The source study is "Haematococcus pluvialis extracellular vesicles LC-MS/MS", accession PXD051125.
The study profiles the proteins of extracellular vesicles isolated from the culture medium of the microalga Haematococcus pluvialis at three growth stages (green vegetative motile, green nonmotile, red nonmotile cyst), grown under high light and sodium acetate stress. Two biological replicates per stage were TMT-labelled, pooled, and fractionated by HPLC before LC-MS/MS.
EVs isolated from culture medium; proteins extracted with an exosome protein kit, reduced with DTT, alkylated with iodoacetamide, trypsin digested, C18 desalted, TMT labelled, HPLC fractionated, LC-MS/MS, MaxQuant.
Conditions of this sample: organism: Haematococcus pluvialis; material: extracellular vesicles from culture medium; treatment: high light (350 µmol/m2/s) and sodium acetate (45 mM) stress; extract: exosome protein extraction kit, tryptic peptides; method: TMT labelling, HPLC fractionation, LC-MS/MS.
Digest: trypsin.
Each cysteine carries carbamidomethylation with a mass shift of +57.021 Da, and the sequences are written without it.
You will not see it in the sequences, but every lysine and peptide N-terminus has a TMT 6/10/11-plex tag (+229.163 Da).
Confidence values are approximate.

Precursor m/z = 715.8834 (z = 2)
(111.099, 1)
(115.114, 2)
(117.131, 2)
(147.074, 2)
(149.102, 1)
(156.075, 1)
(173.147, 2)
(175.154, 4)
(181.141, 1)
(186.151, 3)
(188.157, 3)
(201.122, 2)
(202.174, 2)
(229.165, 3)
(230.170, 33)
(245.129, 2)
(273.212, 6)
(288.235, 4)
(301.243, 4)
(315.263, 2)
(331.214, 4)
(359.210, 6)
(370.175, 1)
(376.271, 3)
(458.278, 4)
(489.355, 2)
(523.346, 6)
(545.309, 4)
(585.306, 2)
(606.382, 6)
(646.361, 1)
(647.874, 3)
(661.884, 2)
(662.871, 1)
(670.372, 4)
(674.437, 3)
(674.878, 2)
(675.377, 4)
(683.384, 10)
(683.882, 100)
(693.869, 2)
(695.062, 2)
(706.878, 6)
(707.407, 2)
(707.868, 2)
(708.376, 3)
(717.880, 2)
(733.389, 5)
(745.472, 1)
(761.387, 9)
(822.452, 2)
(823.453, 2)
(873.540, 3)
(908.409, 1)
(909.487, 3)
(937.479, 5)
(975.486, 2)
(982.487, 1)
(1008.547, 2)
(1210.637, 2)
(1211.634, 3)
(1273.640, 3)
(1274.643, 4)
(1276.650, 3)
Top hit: EVSTDM[Oxidation]FK - 99%
Mods: oxidation on M6
Calculated monoisotopic mass: 1429.7529 Da
Intensity explained: 61%
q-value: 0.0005
Protein: Non-canonical E2 ubiquitin-conjugating enzyme C-terminal domain-containing protein (HaLaN_08662, A0A699YRN1)
Residues: 94-101
Order taken from the database: none
Fragment assignments:
| m/z | ion |
|---|---|
| 230.170 | tag ion |
| 331.214 | a1 |
| 359.210 | b1 |
| 376.271 | y1 |
| 458.278 | b2 |
| 523.346 | y2 |
| 545.309 | b3 |
| 646.361 | b4 |
| 670.372 | y3 |
| 683.882 | precursor-CH4SO++ |
| 706.878 | precursor-H2O++ |
| 733.389 | a5 |
| 761.387 | b5 |
| 822.452 | y5-CH4SO |
| 823.453 | y5-CH4SO isotope |
| 908.409 | b6 |
| 909.487 | y6-CH4SO |
| 1008.547 | y7-CH4SO |